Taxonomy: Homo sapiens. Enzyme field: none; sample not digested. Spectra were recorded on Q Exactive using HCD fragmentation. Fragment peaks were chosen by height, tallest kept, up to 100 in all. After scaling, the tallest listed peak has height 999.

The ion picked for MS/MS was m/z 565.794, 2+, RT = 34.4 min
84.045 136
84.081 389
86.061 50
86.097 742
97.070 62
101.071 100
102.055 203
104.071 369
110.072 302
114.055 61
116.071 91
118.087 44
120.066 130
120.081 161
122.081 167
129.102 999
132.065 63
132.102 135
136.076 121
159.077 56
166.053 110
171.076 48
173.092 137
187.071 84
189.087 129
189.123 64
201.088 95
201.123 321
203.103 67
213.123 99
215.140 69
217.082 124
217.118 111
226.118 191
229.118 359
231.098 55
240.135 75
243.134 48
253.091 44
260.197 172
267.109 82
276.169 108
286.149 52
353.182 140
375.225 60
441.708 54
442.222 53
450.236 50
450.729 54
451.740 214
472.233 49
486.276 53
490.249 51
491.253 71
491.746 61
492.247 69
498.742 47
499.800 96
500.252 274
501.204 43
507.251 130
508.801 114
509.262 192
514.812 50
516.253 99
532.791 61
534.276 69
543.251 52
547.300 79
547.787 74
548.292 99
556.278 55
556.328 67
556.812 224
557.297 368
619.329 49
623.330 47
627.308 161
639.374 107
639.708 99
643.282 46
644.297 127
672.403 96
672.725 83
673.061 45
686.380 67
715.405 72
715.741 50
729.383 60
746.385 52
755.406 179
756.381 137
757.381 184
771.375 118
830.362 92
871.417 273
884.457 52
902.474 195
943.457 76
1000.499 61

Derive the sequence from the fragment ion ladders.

A precursor at m/z 565.794 with charge 2+ means a neutral mass of 1129.573 Da.

y ions, from the C-terminus, starting at water plus a proton (19.018):
y1 132.102: +113.084 = L/I
y2 260.197: +128.095 = K
y3 375.225: +115.028 = D
y4 490.249: +115.024 = D
y5 627.308: +137.059 = H
y6 755.406: +128.098 = K
y7 902.474: +147.068 = F
From the last y ion to the intact peptide (MH+): 228.11 = a mass that would fit D + L/I, or E + V, or M + P

For the b series, read from the N-terminus and start from a proton (1.007):
b2 229.118: +228.111 = a mass that would fit D + L/I, or E + V, or M + P
b? 756.381: +527.263 = a gap, left open
From: last b ion; to: whole peptide (MH+ - H2O); difference: 356.19 = a gap, left open

Combined: <228.111>FKHDDKL. These steps give only the mass of each gap. L = Leu or Ile.

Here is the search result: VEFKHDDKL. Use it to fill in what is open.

228.111 = VE (calculated 228.111)
Peptide mass: 1129.577 Da (calculated).

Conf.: secure
Assignments:
86.097: imm. L/I
84.081: imm. K-17
229.118: b2
201.123: a2
110.072: imm. H
500.252: b8(2+)
451.740: y7(2+)
102.055: imm. E
902.474: y7
755.406: y6
260.197: y2
120.081: imm. F
627.308: y5
756.381: b6
84.045: imm. E-18
132.102: y1
507.251: y8-18(2+)
516.253: y8(2+)
491.253: b8-18(2+)
375.225: y3
486.276: b4-18
884.457: y7-18
490.249: y4
472.233: y4-18
623.330: b5-18